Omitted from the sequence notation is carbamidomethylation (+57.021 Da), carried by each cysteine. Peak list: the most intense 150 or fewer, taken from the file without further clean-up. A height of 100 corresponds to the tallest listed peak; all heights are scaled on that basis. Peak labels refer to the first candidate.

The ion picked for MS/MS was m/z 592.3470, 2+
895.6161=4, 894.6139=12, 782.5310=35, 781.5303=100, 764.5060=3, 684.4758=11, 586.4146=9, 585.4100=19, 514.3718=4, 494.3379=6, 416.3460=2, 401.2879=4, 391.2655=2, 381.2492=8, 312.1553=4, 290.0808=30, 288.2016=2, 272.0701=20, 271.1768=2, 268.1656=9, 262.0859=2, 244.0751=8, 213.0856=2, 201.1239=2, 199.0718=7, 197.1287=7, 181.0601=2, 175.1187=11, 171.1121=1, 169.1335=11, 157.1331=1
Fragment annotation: 169.1335 internal PV-CO | 171.1121 internal VA | 175.1187 y1 | 197.1287 internal PV | 262.0859 a2 | 268.1656 internal PVA | 271.1768 y2-NH3 | 272.0701 b2-H2O | 288.2016 y2 | 290.0808 b2 | 381.2492 internal LPVA | 391.2655 y7++ | 401.2879 y3 | 494.3379 internal PVAII | 514.3718 y4 | 585.4100 y5 | 586.4146 y5 iso1 | 684.4758 y6 | 764.5060 y7-NH3 | 781.5303 y7 | 782.5310 y7 iso1 | 894.6139 y8 | 895.6161 y8 iso1
Shortlist:
* ECLPVAIILR (prob. 99%)
Modifications: only the fixed ones
Elemental formula: C53H94N14O14S
Calculated monoisotopic mass: 1182.6795 Da
Error: -0.0 ppm
Share of listed intensity explained: 92%
Neutral mass: 1182.679 Da

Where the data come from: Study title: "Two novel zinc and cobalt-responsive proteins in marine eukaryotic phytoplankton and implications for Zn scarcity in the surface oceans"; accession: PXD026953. The sample: organism: Thalassiosira pseudonana; strain: CCMP1335; material: whole cells; treatment: cobalt added (no zinc); time: log phase; medium: EDTA-buffered trace metal seawater medium. Enzyme: trypsin. Spectrometer: Q Exactive.